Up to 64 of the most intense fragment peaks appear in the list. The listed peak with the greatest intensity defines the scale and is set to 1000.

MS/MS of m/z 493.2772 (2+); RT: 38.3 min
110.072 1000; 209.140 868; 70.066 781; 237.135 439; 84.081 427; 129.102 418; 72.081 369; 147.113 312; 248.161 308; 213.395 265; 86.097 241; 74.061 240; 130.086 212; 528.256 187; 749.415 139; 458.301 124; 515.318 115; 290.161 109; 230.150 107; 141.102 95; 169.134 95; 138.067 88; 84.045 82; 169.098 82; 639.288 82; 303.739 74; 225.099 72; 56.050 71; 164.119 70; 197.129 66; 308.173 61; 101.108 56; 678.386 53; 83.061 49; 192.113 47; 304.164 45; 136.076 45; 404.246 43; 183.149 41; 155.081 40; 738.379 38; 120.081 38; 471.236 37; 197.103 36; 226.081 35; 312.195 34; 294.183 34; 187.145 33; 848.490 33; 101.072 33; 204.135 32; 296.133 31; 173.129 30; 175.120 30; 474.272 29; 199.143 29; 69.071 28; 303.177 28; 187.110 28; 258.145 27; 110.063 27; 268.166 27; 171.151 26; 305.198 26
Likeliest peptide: HVAYGPLTK (prob. 0.99)
Mods: none
Formula: C46H72N12O12
Calculated monoisotopic mass: 984.5393 Da
Error: +0.6 ppm
Explained intensity: 78%
Backbone bonds with an ion: 7 of 8
Taxon: Fructobacillus tropaeoli
Precursor neutral mass: 984.540 Da
Order taken from the database: P6-L7
Matched peaks:
m/z 110.072: Imm-H
m/z 209.140: a2
m/z 70.066: Imm-P
m/z 237.135: b2
m/z 84.081: Imm-K-NH3
m/z 129.102: y1-H2O
m/z 72.081: Imm-V
m/z 147.113: y1
m/z 248.161: y2
m/z 86.097: Imm-L/I
m/z 74.061: Imm-T
m/z 130.086: y1-NH3
m/z 528.256: b5
m/z 749.415: y7
m/z 458.301: y4
m/z 515.318: y5
m/z 290.161: b3-H2O
m/z 230.150: y2-H2O
m/z 308.173: b3
m/z 101.108: Imm-K
m/z 678.386: y6
m/z 136.076: Imm-Y
m/z 155.081: int. GP
m/z 471.236: b4
m/z 312.195: int. PLT
m/z 294.183: int. PLT-H2O
m/z 848.490: y8
m/z 268.166: int. GPL

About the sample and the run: Sample from Fructobacillus tropaeoli. Sample details: strain: CRL 2034; material: cell-free extract; medium: MRSf; time: 24 h growth; extract: size-exclusion chromatography selenium peak fraction, trypsin digest. Proteolysis: trypsin. Measured on Q Exactive HF (HCD).